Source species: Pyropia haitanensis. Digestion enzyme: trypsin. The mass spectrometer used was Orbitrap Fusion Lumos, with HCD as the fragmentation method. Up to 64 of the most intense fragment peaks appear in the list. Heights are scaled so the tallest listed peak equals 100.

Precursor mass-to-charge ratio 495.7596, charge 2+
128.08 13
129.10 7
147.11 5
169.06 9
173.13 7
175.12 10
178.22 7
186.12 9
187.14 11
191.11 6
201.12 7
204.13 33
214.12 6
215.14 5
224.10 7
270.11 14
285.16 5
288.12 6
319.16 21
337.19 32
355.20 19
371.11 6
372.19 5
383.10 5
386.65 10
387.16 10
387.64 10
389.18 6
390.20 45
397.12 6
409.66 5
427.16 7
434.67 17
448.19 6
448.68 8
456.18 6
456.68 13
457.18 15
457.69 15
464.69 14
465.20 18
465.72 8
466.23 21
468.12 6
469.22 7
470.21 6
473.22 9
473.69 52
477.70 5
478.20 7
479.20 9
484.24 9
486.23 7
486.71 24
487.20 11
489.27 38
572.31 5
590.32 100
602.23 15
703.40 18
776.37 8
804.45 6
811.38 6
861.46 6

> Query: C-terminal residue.
Lysine [K].

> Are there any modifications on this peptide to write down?
Negative.

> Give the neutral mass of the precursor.
It is 989.505 Da, since (m/z − 1.00728) × 2 gives that value.

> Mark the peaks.
mz,ion
129.10,y1-H2O+
147.11,y1+
169.06,b2-H2O+
186.12,y2-H2O+
204.13,y2+
270.11,b3-H2O+
288.12,b3+
319.16,y3+
372.19,y4-H2O+
390.20,y4+
484.24,b5-H2O+
489.27,y5+
572.31,y6-H2O+
590.32,y6+
703.40,y7+
804.45,y8+
861.46,y9+

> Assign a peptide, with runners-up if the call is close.
EGTITVADGK
Confidence: high, 99%

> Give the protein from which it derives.
Uncharacterized protein (I4F81_002477, A0ACC3BPP5, Pyropia yezoensis), residues 203 to 212.

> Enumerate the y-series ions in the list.
y1, y2, y3, y4, y5, y6, y7, y8 and y9.

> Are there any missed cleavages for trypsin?
Count: 0.